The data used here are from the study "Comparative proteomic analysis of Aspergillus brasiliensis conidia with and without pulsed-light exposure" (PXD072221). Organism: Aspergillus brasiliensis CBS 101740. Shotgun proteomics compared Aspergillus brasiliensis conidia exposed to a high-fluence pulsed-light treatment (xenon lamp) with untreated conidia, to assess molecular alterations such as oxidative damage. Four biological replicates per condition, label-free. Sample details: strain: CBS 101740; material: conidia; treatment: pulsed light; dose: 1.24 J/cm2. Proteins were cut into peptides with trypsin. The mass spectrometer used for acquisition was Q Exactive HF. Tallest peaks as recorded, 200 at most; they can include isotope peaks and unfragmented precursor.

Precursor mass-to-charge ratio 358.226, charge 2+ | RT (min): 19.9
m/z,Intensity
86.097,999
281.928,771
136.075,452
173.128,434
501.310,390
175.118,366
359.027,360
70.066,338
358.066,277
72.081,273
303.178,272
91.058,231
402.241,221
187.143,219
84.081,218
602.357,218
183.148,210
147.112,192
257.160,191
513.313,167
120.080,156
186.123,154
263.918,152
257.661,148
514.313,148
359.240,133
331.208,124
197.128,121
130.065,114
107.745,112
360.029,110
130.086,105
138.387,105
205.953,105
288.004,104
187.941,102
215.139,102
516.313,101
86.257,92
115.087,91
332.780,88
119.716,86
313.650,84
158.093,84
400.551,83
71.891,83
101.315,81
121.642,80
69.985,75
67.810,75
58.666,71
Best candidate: ITVAGVR, 98%
PTMs: none | Calculated monoisotopic mass: 714.4388 Da | Intensity explained: 33% | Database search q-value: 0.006 | Protein match: FAD/NAD(P)-binding domain-containing protein (ASPBRDRAFT_122481, A0A1L9UQ54) | Neutral mass: 714.437 Da
Fragment assignments: imm L/I = 86.097 | y5 = 501.310 | y1 = 175.118 | imm V = 72.081 | y4 = 402.241 | a2 = 187.143 | y6 = 602.357 | y2-17 = 257.160 | y3 = 331.208 | b2-18 = 197.128 | b2 = 215.139 | y1-17 = 158.093